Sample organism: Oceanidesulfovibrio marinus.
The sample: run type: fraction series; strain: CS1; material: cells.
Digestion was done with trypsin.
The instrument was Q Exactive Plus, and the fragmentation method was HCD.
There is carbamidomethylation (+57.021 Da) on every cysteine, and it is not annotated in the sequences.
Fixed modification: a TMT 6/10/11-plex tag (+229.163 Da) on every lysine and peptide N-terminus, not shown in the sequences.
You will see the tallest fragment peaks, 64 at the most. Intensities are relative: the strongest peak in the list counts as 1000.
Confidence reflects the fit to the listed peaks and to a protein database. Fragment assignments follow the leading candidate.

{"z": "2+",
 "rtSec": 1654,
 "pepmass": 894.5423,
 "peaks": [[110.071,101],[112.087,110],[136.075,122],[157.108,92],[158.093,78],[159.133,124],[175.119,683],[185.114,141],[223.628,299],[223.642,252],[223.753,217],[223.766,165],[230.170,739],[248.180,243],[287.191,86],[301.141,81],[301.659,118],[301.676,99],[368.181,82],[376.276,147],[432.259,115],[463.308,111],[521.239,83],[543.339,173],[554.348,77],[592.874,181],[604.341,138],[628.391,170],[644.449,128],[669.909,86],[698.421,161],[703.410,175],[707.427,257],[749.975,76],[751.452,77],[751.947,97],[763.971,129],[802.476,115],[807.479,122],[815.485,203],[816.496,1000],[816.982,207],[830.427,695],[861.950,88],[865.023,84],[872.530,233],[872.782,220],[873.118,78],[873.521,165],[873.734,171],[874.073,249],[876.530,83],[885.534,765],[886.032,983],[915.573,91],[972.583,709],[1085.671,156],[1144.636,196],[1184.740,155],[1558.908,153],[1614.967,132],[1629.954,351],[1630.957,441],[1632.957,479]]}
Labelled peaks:
* 175.119 = y1
* 432.259 = y4
* 604.341 = y6
* 703.410 = y7
* 802.476 = y8
* 873.521 = y9
* 972.583 = y10
* 1144.636 = y12
* 751.452 = y13^2+
* 287.191 = b1
* 644.449 = b2
* 816.496 = b4
* 915.573 = b5
* 1085.671 = b7
* 543.339 = b7^2+
* 1184.740 = b8
* 592.874 = b8^2+
* 628.391 = b9^2+
* 707.427 = b11^2+
* 763.971 = b12^2+
* 807.479 = b13^2+
* 157.108 = y1-H2O
* 158.093 = y1-NH3
* 669.909 = b10-H2O^2+
* 698.421 = b11-H2O^2+
* 885.534 = p-H2O^2+
* 886.032 = p-NH3^2+
* 112.087 = immonium R-NH3
* 230.170 = tag ion
* 751.947 = y13^2+ isotope
Suggested sequence: GKGDVAVVATGISR, 99%
Modifications: only the fixed ones
Molecular formula: C72[13C]8H140N20[15N]2O23
Calculated mass: 1787.0671 Da
Matched intensity: 56%
Bonds covered: 12 of 13
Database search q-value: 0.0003
From protein: Indolepyruvate oxidoreductase subunit IorA (iorA, A0ABX6NCR0)
Protein positions: 246-259
Order not shown by the fragments: G3-D4